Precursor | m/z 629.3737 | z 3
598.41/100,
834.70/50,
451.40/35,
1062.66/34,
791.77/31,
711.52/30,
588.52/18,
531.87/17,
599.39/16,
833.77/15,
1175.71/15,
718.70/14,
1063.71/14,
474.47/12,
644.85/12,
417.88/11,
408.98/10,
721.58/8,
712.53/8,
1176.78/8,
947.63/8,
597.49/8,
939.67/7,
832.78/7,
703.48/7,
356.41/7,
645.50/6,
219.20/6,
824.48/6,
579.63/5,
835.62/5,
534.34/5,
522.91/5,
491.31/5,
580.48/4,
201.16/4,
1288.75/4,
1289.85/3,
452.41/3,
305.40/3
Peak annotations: 356.41 [y3++], 408.98 [b5-H2O++], 417.88 [b5++], 451.40 [y1+], 452.41 [y1+ isotope], 474.47 [b6++], 491.31 [b2+], 522.91 [b7-H2O++], 531.87 [b7++], 579.63 [b8-H2O++], 588.52 [b8++], 598.41 [y2+], 599.39 [y2+ isotope], 644.85 [b9++], 703.48 [b4-H2O+], 711.52 [y3+], 712.53 [y3+ isotope], 718.70 [b10++], 721.58 [b4+], 824.48 [y4+], 834.70 [b5+], 835.62 [b5+ isotope], 939.67 [y5+], 947.63 [b6+], 1062.66 [b7+], 1063.71 [b7+ isotope], 1175.71 [b8+], 1176.78 [b8+ isotope], 1288.75 [b9+], 1289.85 [b9+ isotope]
ID: [iTRAQ8plex]-SVETLLDLIM[Oxidation]K[iTRAQ8plex] (firm)
Elemental formula: C70[13C]14H148N18[15N]2O25S | Neutral mass: 1885.099 Da | Residues whose order the peaks leave open: S1-V2, E3-T4

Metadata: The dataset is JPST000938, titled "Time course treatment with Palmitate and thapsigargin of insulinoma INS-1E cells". The sample material stems from Rattus rattus. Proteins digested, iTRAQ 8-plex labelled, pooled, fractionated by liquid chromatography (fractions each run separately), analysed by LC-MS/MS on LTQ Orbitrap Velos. Experimental condition: material: INS-1E insulinoma cells; strain: INS-1E. The peptides come from proteins digested with trypsin. How were the spectra acquired? On LTQ Orbitrap Velos, using CID. Fragment m/z values are accurate only to about 0.5.